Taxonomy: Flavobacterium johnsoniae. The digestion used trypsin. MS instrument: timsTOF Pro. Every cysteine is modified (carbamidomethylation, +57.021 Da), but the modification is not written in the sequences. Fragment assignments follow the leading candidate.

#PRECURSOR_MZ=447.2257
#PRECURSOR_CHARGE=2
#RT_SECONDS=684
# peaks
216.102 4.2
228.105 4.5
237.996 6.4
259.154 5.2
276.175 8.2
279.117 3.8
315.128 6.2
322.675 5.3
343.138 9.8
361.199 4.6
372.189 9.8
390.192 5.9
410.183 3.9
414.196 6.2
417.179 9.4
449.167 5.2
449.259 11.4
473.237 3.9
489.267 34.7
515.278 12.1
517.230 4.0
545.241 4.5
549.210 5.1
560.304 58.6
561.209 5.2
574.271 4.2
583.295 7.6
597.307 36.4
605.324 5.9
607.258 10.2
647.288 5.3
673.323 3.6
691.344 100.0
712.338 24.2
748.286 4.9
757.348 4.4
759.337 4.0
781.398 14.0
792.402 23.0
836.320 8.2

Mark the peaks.
y4 (489.267), y5 +A (560.304), y6 +M (691.344), y3-H2O (372.189), int. AVDQ (414.196), int. MAVD (417.179)

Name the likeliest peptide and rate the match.
1) TTMAVDQK	secure

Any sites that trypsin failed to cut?
No missed sites.

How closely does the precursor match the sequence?
Compared with the calculated m/z (447.2235), the error amounts to +5.0 ppm.

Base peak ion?
m/z 691.344 is y6: the last 6 residues (MAVDQK), charge 1+.